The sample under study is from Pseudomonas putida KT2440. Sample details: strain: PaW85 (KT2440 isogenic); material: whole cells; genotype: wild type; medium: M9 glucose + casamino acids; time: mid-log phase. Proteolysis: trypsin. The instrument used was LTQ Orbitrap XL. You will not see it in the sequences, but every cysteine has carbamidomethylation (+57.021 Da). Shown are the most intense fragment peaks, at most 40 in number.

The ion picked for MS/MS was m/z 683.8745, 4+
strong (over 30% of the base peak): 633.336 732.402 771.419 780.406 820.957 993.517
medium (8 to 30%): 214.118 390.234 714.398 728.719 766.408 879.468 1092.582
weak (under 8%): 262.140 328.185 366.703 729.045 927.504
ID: RVVYDFVNVVNGEANLQQALIKDK
Match probability: 0.90
PTMs: none | Elemental formula: C122H198N34O37 | Calculated mass: 2731.4657 Da | Error: +1.2 ppm | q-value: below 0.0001 | Protein: Septum site-determining protein MinD (minD, Q88M42) | Position in protein: 55-78 | Precursor neutral mass: 2731.469 Da | Residues the ladder does not order: R1-D5, G12-I21, D23-K24
Matched peaks: {"VN internal": 214.118, "y2": 262.140, "y3": 390.234, "b5": 633.336, "y13(2+)": 714.398, "y14(2+)": 771.419, "b6": 780.406, "y15(2+)": 820.957, "b7": 879.468, "y17(2+)": 927.504, "b8": 993.517, "b9": 1092.582}